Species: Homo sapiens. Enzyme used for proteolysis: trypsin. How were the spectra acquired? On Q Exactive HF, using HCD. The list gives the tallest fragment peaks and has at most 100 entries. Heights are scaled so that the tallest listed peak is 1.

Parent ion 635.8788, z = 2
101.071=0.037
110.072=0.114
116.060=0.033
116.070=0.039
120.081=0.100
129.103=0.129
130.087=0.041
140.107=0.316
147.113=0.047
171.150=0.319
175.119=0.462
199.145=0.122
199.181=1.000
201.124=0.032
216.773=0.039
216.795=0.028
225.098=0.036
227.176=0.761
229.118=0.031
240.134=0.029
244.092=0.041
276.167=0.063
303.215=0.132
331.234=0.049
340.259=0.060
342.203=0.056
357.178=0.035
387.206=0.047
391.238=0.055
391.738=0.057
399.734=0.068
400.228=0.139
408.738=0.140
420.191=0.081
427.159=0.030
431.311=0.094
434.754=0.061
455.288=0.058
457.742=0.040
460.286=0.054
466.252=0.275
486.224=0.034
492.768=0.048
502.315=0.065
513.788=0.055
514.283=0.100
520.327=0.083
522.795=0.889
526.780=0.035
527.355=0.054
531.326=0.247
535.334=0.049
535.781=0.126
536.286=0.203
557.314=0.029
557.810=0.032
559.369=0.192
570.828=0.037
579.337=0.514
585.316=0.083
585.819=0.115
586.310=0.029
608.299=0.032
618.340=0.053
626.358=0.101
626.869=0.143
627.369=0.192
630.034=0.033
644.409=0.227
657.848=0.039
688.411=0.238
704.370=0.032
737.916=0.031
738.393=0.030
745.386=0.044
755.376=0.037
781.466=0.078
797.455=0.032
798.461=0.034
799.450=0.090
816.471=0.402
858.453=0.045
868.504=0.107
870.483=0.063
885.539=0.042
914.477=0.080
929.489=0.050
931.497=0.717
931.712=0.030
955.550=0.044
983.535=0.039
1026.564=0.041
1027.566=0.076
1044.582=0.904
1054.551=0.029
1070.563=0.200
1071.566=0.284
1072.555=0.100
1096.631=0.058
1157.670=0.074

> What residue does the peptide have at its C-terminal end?
R, arginine.

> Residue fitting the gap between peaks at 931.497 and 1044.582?
Observed 113.085, residue mass 113.084, matched to leucine or isoleucine (L/I).

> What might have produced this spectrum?
LLLDQEQKKR
Probability: 0.99

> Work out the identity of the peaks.
  199.181 a_2
  1044.582 y_8
  522.795 y_8++
  227.176 b_2
  931.497 y_7
  579.337 y_9++
  175.119 y_1
  816.471 y_6
  466.252 y_7++
  688.411 y_5
  559.369 y_4
  627.369 parent-NH3++
  626.869 parent-H2O++
  408.738 y_6++
  400.228 y_6-NH3++
  303.215 y_2
  514.283 y_8-NH3++
  431.311 y_3
  799.450 y_6-NH3
  914.477 y_7-NH3
  1157.670 y_9
  399.734 y_6-H2O++
  340.259 b_3
  455.288 b_4
  1096.631 b_9
  342.203 int LLD
  513.788 y_8-H2O++
  244.092 int DQ
  1026.564 y_8-H2O
  457.742 y_7-NH3++
  570.828 y_9-NH3++
  101.071 imm. Q
  357.178 int LDQ
  486.224 int LDQE
  798.461 y_6-H2O
  201.124 int LD-CO
  229.118 int LD

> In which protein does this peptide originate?
DnaJ homolog subfamily C member 8 (DNAJC8, O75937), residues 109 to 118.